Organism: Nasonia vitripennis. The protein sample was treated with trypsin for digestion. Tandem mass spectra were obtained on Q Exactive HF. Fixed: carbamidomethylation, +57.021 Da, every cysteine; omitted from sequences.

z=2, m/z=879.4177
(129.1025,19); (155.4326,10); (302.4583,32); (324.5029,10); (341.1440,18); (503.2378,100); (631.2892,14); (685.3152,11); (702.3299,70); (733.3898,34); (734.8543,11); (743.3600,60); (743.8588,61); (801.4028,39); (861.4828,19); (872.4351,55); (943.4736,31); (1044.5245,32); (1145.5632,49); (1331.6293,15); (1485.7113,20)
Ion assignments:
341.14	PGGE internal
503.24	y4+
631.29	y5+
685.32	y6-NH3+
702.33	y6+
734.85	y15-NH3++
743.36	y15++
743.86	y15++ 13C
801.40	y7+
872.44	y8+
943.47	y9+
1044.52	y10+
1145.56	y11+
1331.63	y13+
1485.71	y15+
Match: SANPGGETTAAVAQPACR
ID confidence: very strong
Modified residues: only the fixed ones
Elemental formula: C70H116N24O27S
Error: +2.6 ppm
Share of listed intensity explained: 83%
Source protein: Uncharacterized protein (A0A7M7QFL7)
Species: Nasonia vitripennis
Measured neutral mass: 1756.821 Da